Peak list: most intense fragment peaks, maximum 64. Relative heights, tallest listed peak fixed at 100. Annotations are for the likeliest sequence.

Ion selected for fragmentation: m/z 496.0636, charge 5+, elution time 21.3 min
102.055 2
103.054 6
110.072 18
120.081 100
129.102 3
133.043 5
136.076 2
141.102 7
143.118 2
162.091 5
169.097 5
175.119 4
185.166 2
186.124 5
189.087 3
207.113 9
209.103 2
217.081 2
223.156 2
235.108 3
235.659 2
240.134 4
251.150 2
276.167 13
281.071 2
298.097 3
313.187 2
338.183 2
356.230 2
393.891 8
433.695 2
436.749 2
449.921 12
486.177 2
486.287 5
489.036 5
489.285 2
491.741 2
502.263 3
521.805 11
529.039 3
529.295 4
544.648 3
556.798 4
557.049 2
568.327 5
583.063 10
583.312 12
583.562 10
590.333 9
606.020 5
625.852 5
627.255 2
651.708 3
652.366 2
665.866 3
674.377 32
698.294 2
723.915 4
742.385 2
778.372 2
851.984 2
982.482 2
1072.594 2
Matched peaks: 102.055 (Imm-E); 110.072 (Imm-H); 120.081 (Imm-F); 133.043 (Imm-C(cam)); 141.102 (PA-CO internal); 169.097 (PA internal); 175.119 (y1); 189.087 (SE-CO internal); 207.113 (a2); 209.103 (AH internal); 217.081 (SE internal); 223.156 (HL-CO internal); 235.108 (b2); 251.150 (HL internal); 276.167 (y2); 298.097 (C[+57.0215]H internal); 356.230 (AK[+57.0215]V internal); 393.891 (y10 3+); 436.749 (y7 2+); 449.921 (y12 3+); 486.287 (y8 2+); 502.263 (y4); 521.805 (y9 2+); 544.648 (y14 3+); 568.327 (y15 3+); 590.333 (y10 2+); 606.020 (y16 3+); 625.852 (y11 2+); 651.708 (y17 3+); 665.866 (y12-NH3 2+); 674.377 (y12 2+); 723.915 (y13 2+); 742.385 (y6-NH3); 851.984 (y15 2+)
Likeliest peptide: FSEC[+57.0215]HLAK[+57.0215]VPAHAVITRPETR, 70% / FSEC[+57.0215]H[+57.0215]LAKVPAHAVITRPETR, 10% / other, 20%
The site of the modification is ambiguous.
Measured neutral mass: 2475.282 Da

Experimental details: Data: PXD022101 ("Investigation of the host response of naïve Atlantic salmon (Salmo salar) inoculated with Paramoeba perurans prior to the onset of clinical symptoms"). The sample material stems from Salmo salar. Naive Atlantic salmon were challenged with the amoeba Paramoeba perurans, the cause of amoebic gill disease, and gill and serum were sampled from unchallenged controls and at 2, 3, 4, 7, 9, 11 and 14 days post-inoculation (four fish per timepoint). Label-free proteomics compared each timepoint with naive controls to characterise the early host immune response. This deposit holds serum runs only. Conditions of this sample: material: blood serum. The digestion used trypsin. Instrument: Q Exactive (fragmentation by HCD).